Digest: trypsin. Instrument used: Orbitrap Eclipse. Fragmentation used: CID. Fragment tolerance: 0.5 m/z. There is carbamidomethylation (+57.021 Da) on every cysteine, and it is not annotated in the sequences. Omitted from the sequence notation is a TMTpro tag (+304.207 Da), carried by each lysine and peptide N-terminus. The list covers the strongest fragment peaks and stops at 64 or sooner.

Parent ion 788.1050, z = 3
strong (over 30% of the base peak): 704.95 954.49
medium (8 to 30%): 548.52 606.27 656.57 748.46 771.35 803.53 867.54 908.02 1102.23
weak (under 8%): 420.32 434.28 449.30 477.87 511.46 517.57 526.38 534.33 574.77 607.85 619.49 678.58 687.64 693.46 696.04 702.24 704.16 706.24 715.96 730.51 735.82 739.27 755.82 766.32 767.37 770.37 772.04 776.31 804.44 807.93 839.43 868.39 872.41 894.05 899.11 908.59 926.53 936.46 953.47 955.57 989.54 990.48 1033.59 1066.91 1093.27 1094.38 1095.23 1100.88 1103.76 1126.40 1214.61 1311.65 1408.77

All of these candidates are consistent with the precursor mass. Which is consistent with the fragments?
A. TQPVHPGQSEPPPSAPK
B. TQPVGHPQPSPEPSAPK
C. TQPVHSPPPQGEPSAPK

Choice C, TQPVHSPPPQGEPSAPK. Per candidate, the matched b and y ions number 13 for A, 10 for B and 24 for C.

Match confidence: 99%
Ions assigned: 477.87 b(6)²⁺, 526.38 b(7)²⁺, 534.33 b(2), 548.52 y(2), 574.77 b(8)²⁺, 607.85 y(9)²⁺, 656.57 y(10)²⁺, 687.64 b(10)²⁺, 696.04 y(11)-H2O²⁺, 704.95 y(11)²⁺, 715.96 b(11)²⁺, 730.51 b(4), 748.46 y(12)²⁺, 771.35 b(12)-H2O²⁺, 803.53 y(5), 804.44 y(5) isotope, 867.54 b(5), 868.39 b(5) isotope, 899.11 b(15)-H2O²⁺, 908.02 b(15)²⁺, 926.53 a(6), 936.46 b(6)-H2O, 954.49 b(6), 955.57 b(6) isotope, 989.54 y(7), 990.48 y(7) isotope, 1214.61 y(9), 1311.65 y(10), 1408.77 y(11)